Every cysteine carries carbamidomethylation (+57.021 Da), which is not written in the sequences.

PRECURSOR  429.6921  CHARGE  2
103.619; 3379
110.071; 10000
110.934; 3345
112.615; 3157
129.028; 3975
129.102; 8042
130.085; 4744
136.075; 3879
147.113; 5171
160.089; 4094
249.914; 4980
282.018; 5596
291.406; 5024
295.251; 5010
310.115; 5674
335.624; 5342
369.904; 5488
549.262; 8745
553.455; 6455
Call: DGHSPMSK
Confidence: fairly confident
Molecular formula: C34H55N11O13S
Precursor error: -0.6 ppm
Explained intensity: 42%
Bond coverage: 2 of 7
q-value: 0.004
Neutral mass: 857.370 Da
Order taken from the database: D1-H3, S4-S7
Peak annotations:
110.071	imm. H
129.102	y1-18
130.085	y1-17
147.113	y1
310.115	b3
549.262	y5

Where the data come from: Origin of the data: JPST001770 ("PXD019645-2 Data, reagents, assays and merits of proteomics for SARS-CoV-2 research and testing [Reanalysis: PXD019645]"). enzyme=trypsin. Spectra were acquired on Orbitrap Fusion Lumos.